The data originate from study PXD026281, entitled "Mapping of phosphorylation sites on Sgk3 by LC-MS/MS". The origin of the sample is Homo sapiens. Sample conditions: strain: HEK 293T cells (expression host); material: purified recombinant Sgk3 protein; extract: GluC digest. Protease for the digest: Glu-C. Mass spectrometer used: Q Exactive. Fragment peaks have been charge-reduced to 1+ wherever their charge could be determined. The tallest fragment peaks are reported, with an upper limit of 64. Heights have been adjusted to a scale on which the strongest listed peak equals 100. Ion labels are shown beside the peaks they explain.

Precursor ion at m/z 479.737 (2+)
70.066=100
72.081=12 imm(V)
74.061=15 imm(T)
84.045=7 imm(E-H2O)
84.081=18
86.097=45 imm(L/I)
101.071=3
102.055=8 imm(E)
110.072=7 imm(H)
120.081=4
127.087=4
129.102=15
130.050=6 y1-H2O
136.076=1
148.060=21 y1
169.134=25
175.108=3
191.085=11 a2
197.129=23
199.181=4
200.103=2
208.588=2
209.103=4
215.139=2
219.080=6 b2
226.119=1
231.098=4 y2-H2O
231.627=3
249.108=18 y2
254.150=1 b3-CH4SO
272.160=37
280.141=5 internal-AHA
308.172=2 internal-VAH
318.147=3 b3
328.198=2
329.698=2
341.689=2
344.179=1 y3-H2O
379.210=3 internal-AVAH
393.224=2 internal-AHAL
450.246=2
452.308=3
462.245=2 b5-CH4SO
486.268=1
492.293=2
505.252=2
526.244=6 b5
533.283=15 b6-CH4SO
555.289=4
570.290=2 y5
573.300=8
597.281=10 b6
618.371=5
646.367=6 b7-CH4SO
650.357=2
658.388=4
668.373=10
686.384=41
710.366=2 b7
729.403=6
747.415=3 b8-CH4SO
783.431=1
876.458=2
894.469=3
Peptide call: M[Oxidation]AVAHALTE
Probability correct: 99%
Modified residues: oxidation on M1
Elemental formula: C40H67N11O14S
Calculated mass: 957.4590 Da
Matched intensity: 39%
Cleavages seen: 7 of 8
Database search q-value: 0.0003
Source protein: T-complex protein 1 subunit gamma (CCT3, P49368)
Precursor neutral mass: 957.459 Da